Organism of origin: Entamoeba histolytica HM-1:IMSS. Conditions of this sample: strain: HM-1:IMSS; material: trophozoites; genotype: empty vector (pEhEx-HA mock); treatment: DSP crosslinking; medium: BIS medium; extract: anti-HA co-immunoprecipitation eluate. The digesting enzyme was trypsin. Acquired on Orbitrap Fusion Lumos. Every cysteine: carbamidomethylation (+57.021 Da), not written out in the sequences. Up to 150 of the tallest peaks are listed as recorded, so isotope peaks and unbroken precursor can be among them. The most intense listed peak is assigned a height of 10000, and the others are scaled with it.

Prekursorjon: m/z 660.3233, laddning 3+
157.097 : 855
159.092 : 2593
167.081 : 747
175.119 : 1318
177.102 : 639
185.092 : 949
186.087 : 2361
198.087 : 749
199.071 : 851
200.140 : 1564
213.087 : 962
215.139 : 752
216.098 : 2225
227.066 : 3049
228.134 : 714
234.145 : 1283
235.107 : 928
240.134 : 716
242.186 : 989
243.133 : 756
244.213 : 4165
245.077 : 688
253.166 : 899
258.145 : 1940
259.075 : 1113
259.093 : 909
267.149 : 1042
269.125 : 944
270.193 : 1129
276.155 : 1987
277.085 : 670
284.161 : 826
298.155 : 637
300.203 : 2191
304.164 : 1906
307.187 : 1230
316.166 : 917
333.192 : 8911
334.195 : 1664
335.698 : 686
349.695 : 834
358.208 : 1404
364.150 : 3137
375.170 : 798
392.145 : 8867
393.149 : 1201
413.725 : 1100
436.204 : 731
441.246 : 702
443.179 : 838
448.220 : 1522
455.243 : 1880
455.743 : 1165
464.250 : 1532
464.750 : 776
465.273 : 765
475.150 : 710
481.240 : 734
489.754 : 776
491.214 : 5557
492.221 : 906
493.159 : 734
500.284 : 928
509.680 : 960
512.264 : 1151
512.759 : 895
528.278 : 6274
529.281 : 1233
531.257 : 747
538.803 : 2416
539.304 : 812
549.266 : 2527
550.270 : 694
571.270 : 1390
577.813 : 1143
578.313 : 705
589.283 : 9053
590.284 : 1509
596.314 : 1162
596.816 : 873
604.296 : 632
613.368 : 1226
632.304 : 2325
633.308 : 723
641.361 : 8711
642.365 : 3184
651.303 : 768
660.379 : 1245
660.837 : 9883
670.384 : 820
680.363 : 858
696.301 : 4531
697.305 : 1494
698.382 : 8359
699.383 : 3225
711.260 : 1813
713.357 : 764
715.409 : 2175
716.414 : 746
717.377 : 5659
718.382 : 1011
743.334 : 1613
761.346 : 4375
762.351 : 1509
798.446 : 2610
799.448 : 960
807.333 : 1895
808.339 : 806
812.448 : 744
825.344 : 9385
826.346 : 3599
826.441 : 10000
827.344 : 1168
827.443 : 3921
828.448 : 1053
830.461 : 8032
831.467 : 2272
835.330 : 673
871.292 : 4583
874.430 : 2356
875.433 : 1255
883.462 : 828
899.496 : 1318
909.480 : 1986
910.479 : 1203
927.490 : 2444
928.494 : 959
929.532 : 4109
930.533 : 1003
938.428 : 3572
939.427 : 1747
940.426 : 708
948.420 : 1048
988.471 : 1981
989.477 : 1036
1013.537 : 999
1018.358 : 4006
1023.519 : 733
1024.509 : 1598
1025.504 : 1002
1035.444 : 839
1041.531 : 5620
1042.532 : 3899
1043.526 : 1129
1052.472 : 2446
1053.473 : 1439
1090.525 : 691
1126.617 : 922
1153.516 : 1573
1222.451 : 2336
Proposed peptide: LREELGQTNIEM(+15.99)TDWK
P(correct): 99%
Alternatives: none found
Mods: oxidation on M12
Theoretical neutral mass: 1977.9466 Da
Explained intensity: 57%
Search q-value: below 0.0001
From protein: VASt domain-containing protein (EHI_024350, C4M0I0)
Location: 426-441
Organism: Entamoeba histolytica
Observed mass: 1977.948 Da
Stretches of unproven order: L1-R2, W15-K16
Peak identities: [(826.441, "b7"), (825.344, "y6"), (333.192, "y2"), (641.361, "b5"), (698.382, "b6"), (528.278, "b4"), (1041.531, "b9"), (491.214, "IEM(+15.99)T internal"), (696.301, "y5"), (761.346, "y6-CH4SO"), (827.443, "b7 M+1"), (1042.532, "b9 M+1"), (826.346, "y6 M+1"), (938.428, "y7"), (699.383, "b6 M+1"), (642.365, "b5 M+1"), (798.446, "a7"), (159.092, "immonium W"), (549.266, "y4"), (1052.472, "y8"), (927.490, "b8"), (186.087, "GQ internal"), (874.430, "y7-CH4SO"), (632.304, "y5-CH4SO"), (216.098, "y3-NH3 2+"), (909.480, "b8-H2O"), (988.471, "y8-CH4SO"), (807.333, "y6-H2O"), (455.243, "b8-H2O 2+"), (939.427, "y7 M+1"), (334.195, "y2 M+1"), (1024.509, "b9-NH3"), (1153.516, "y9"), (200.140, "NI-CO internal"), (464.250, "b8 2+"), (448.220, "y3"), (762.351, "y6-CH4SO M+1"), (697.305, "y5 M+1"), (1053.473, "y8 M+1"), (899.496, "a8"), (875.433, "y7-CH4SO M+1"), (529.281, "b4 M+1"), (613.368, "a5"), (910.479, "b8-H2O M+1"), (827.344, "y6 M+2"), (455.743, "b8-H2O 2+ M+1"), (512.264, "b9-H2O 2+"), (577.813, "b10 2+"), (270.193, "b2"), (259.075, "EM(+15.99)-H2O internal"), (413.725, "b7 2+"), (828.448, "b7 M+2"), (989.477, "y8-CH4SO M+1"), (1025.504, "b9-NH3 M+1"), (1013.537, "a9"), (799.448, "a7 M+1"), (928.494, "b8 M+1"), (500.284, "a4"), (316.166, "y2-NH3"), (259.093, "EE internal"), (492.221, "IEM(+15.99)T internal M+1"), (253.166, "b2-NH3"), (512.759, "b9-NH3 2+"), (1035.444, "y8-NH3"), (349.695, "b6 2+"), (670.384, "a6"), (808.339, "y6-H2O M+1"), (464.750, "b8 2+ M+1"), (243.133, "EL internal"), (215.139, "EL-CO internal"), (531.257, "y4-H2O"), (493.159, "EM(+15.99)TD internal"), (1023.519, "b9-H2O"), (633.308, "y5-CH4SO M+1"), (228.134, "NI internal"), (940.426, "y7 M+2"), (578.313, "b10 2+ M+1"), (550.270, "y4 M+1"), (277.085, "EM(+15.99) internal")]
Looks chimeric with: VGFFCCDSDSK, 2+, precursor 661.26. Ions: b2 157.097, y2 234.145, b3 304.164, y4 436.204, y6 711.260, y7 871.292, y8 1018.358, y10 1222.451